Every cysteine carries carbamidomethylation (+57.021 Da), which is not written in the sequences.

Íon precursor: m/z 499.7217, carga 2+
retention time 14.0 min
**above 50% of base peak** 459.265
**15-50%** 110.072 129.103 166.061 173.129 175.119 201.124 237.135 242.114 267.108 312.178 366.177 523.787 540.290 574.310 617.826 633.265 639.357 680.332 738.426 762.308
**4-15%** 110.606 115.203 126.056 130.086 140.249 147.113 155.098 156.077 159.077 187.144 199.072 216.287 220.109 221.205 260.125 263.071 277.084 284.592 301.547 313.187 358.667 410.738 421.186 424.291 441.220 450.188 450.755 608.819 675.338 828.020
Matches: {"VHEPDMDR": "98%"}
Molecular formula: C40H63N13O15S | Theoretical neutral mass: 997.4287 Da | Organism: Mycobacterium tuberculosis | Precursor neutral mass: 997.429 Da
Matched peaks: 110.072 (imm. H), 175.119 (y1), 237.135 (b2), 366.177 (b3), 421.186 (y3), 450.188 (y7(2+)), 633.265 (y5), 762.308 (y6)
Apparently also in the isolation window: TGTVVVEHR (2+, m/z 499.28): 159.077 (b2), 260.125 (b3), 312.178 (y2), 441.220 (y3), 540.290 (y4), 639.357 (y5), 738.426 (y6)

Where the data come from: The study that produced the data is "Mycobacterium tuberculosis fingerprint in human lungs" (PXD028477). Species in the dataset: Homo sapiens and Mycobacterium tuberculosis H37Rv. Proof-of-concept study testing whether pulmonary tuberculosis can be diagnosed from exhaled breath condensate (EBC) by detecting Mycobacterium tuberculosis lipids, lipoarabinomannan and proteins. Label-free proteomics compared individual EBCs from smear-positive adult TB patients and culture- or smear-positive children with healthy adults, healthy children and adults with bacterial pneumonia, and followed some children during anti-TB treatment. Recorded for this sample: material: exhaled breath condensate; extract: total protein, trypsin digest. Peptides were produced with trypsin as the protease. Data acquired on Q Exactive HF-X.